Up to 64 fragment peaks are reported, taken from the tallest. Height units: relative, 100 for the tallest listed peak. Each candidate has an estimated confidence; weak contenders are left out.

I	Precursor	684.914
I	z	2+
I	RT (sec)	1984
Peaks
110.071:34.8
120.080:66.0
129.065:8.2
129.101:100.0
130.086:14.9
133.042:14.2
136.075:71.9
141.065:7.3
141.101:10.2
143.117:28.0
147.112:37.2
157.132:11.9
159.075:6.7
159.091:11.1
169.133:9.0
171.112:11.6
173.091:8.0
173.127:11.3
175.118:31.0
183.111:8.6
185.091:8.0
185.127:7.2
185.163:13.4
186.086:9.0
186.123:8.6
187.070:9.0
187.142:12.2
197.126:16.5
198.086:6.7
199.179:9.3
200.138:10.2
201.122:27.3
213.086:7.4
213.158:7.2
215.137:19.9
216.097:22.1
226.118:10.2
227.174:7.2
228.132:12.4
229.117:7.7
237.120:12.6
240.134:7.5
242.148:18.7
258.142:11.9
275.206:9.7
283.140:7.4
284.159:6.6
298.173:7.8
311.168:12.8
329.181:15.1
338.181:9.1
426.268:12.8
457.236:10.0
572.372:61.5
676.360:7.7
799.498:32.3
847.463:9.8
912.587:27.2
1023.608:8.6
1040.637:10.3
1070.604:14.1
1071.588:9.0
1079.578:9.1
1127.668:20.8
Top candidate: AGLSQINIPSLKK
Reliability: 99%
Modified residues: none | Cleavages seen: 8 of 12 | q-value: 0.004 | Precursor neutral mass: 1367.813 Da | Order taken from the database: A1-G2, N7-I8, P9-L11
Ions assigned: b2 129.065, y1-H2O 129.101, y1-NH3 130.086, y1 147.112, int. GLS-H2O 240.134, b3 242.148, int. GLS 258.142, y2 275.206, int. IPS 298.173, b4-H2O 311.168, b4 329.181, int. PSLK 426.268, b5 457.236, y5 572.372, y7 799.498, y8 912.587, y9-NH3 1023.608, y9 1040.637, y10 1127.668

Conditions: Sample details: organism: human gut metagenome; material: feces (ex vivo cultured gut microbiota). Digestion protease: trypsin. Instrument: Orbitrap Exploris 480; fragmentation: HCD.